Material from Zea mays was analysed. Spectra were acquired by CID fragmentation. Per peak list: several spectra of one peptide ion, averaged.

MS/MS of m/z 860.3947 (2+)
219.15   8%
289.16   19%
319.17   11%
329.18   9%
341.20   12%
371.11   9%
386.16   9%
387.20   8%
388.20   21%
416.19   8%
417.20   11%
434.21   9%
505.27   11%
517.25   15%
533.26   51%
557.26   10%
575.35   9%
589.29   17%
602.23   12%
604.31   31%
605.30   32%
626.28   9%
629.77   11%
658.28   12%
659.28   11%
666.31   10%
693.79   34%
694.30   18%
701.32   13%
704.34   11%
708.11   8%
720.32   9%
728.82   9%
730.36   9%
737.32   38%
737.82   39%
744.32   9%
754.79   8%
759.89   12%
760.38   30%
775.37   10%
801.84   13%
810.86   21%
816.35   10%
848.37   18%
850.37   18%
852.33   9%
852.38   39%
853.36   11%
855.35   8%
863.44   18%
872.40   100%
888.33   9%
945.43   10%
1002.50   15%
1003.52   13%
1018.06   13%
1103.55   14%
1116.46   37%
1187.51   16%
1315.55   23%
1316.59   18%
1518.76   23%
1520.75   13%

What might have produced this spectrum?
VFSAGAADEPADEEGVR
Certainty: 99%

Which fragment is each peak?
219.15: a2, 387.20: b4-H2O, 505.27: a6, 533.26: b6, 589.29: y5, 604.31: b7, 629.77: y12++, 658.28: y13++, 693.79: y14++, 694.30: y14++ iso1, 701.32: b8-H2O, 704.34: y6, 728.82: y15-NH3++, 737.32: y15++, 737.82: y15++ iso1, 775.37: y7, 801.84: y16-H2O++, 810.86: y16++, 848.37: b9, 855.35: y8-NH3, 872.40: y8, 945.43: b10, 1116.46: y10, 1187.51: y11, 1315.55: y13

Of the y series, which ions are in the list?
y5, y6, y7, y8, y10, y11, y12, y13, y14, y15 and y16.